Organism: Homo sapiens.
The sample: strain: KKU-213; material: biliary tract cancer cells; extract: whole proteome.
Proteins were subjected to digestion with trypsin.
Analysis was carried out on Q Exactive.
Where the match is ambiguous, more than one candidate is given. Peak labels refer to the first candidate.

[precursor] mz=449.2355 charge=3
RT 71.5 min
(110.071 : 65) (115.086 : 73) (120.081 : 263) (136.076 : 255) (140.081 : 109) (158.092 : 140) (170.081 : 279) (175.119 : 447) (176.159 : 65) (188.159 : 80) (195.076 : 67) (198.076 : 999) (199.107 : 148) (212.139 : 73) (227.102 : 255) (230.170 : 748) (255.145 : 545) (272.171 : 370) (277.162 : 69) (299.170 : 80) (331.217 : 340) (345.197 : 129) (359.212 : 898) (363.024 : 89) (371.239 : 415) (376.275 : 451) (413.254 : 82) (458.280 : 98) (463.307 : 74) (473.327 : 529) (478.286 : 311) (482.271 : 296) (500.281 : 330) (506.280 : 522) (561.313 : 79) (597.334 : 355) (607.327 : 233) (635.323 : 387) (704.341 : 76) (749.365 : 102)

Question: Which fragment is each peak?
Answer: imm. F (120.081), y1-NH3 (158.092), y1 (175.119), int PE-CO (199.107), int PE (227.102), cleaved tag (230.170), y2-NH3 (255.145), y2 (272.171), y5++ (299.170), a1 (331.217), b1 (359.212), y3 (371.239), a2 (478.286), y4-H2O (482.271), y4 (500.281), b2 (506.280), y5 (597.334), a3 (607.327), b3 (635.323), b4 (749.365)

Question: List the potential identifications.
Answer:
  [+229.1629]-EFENPEVPR, almost certain

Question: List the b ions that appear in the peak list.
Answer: b1, b2, b3 and b4.

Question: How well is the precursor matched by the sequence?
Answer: Theoretical m/z = 449.2365, thus error = -2.2 ppm.

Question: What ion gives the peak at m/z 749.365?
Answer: What appears at m/z 749.365 is b4, namely the first 4 residues (EFEN), charge 1+.